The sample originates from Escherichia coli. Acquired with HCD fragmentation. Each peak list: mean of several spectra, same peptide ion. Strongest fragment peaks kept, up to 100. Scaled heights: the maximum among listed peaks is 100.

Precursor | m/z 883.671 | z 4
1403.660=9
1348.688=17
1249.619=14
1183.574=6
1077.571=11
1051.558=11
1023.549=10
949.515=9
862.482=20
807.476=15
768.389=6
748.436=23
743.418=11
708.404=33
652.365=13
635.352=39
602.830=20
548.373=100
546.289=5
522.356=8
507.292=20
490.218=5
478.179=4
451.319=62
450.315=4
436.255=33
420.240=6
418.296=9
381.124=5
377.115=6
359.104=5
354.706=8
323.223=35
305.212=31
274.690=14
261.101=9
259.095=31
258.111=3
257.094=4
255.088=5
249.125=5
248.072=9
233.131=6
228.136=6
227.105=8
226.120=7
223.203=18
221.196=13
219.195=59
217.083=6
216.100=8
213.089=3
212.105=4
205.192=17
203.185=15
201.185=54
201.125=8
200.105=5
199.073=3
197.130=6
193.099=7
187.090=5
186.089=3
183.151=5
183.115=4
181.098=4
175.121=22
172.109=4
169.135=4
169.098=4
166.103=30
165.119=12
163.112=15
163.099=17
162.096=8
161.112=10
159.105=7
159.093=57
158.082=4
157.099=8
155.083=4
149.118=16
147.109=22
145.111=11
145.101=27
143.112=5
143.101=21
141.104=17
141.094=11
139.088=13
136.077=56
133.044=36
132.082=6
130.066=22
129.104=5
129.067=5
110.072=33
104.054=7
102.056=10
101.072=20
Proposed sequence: (itraq8)-MAQLNSQN(deam)GVWSC(cam)TFVGYC(cam)SEVC(cam)PK(itraq8)
Est. probability: 0.99
Matched intensity: 45% | Backbone bonds with an ion: 16 of 24 | Taxon: Escherichia coli
Identified fragments:
451.319	y(1)
548.373	y(2)
274.690	y(2)^2
708.404	y(3)
354.706	y(3)^2
807.476	y(4)
1023.549	y(6)
1183.574	y(7)
1403.660	y(9)
436.255	b(1)
507.292	b(2)
635.352	b(3)
748.436	b(4)
862.482	b(5)
949.515	b(6)
1077.571	b(7)
1249.619	b(9)
1348.688	b(10)
359.104	internal C(cam)SE-H2O
377.115	internal C(cam)SE
381.124	internal GYC(cam)
101.072	imm Q
102.056	imm E
104.054	imm M
133.044	imm C(cam)
136.077	imm Y
159.093	imm W
305.212	cleaved tag